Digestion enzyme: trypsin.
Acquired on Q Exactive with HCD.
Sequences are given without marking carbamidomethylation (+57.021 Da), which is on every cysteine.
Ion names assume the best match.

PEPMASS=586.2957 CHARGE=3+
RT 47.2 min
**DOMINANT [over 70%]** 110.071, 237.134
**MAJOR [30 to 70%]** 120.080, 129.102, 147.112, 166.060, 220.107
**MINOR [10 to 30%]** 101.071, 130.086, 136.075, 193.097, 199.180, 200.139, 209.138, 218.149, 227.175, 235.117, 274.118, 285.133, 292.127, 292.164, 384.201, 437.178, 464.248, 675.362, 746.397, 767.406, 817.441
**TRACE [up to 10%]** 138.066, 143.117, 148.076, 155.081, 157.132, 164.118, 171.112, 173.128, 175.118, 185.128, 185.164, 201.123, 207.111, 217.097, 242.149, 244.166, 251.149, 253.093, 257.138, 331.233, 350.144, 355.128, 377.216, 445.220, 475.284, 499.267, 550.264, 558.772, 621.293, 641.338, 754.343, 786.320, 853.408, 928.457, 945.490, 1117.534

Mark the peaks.
147.112 is y1, 218.149 is y2, 331.233 is y3, 292.164 is y5^2, 767.406 is y7, 558.772 is y10^2, 237.134 is b2, 384.201 is b3, 641.338 is b6, 853.408 is b8, 129.102 is y1-H2O, 130.086 is y1-NH3, 200.139 is y2-H2O, 201.123 is y2-NH3, 550.264 is y10-NH3^2, 209.138 is a2, 143.117 is int. GL-CO, 157.132 is int. IA-CO, 171.112 is int. GL, 185.128 is int. IA, 235.117 is int. HP, 253.093 is int. DH, 257.138 is int. HF-CO, 274.118 is int. FSG-H2O, 285.133 is int. HF, 292.127 is int. FSG, 350.144 is int. PDH, 437.178 is int. DHPS, 621.293 is int. PSHDIA, 110.071 is immonium H, 120.080 is immonium F

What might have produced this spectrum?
{"VHFSGLPDHPSHDIAK": "secure, 99%"}